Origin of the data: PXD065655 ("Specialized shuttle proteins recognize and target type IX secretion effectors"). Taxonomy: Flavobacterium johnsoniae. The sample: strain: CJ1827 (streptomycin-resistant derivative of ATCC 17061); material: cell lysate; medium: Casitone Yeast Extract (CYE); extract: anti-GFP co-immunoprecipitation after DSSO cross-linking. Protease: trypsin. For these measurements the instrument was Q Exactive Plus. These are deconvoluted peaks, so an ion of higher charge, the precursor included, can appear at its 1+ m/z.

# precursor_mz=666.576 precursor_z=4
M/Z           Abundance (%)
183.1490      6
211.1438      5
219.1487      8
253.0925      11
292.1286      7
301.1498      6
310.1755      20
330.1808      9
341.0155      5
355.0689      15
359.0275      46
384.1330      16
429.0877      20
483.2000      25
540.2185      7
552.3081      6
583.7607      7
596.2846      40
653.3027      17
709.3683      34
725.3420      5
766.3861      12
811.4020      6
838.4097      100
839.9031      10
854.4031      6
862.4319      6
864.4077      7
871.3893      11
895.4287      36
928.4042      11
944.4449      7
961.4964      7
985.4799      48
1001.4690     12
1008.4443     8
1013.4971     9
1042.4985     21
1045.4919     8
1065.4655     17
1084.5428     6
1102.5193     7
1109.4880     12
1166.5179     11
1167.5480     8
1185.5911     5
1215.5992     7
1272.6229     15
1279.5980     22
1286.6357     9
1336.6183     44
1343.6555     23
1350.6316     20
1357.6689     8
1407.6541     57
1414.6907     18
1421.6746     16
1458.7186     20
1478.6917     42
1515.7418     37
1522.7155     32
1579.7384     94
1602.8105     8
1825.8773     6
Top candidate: DHMVLLEFVTAAGITHGM[Oxidation]D[Carbamidomethyl]ELYK - 0.50 / DHMVLLEFVTAAGITH[Carbamidomethyl]GM[Oxidation]DELYK - 0.10 / DHMVLLEFVTAAGITHGM[Oxidation]DE[Carbamidomethyl]LYK - 0.10
Localization is not certain.
Interpreted peaks, taking the likeliest candidate:
- b7, 838.4097
- y14, 1579.7384
- y12, 1407.6541
- b8, 985.4799
- y11, 1336.6183
- y13, 1478.6917
- b5, 596.2846
- y14-CH4SO, 1515.7418
- b6, 709.3683
- b4, 483.2000
- y12-CH4SO, 1343.6555
- y10, 1279.5980
- y2, 310.1755
- y13-CH4SO, 1414.6907
- y8, 1065.4655
- b3, 384.1330
- y11-CH4SO, 1272.6229
- y8-CH4SO, 1001.4690
- b2, 253.0925
- y6, 871.3893
- y7, 928.4042
- y9, 1166.5179
- y15 2+, 839.9031
- y10-CH4SO, 1215.5992
- y9 2+, 583.7607
- y7-CH4SO, 864.4077
- y9-CH4SO, 1102.5193
- b9, 1084.5428
- TAAG internal, 301.1498
- y16, 1825.8773
- b10, 1185.5911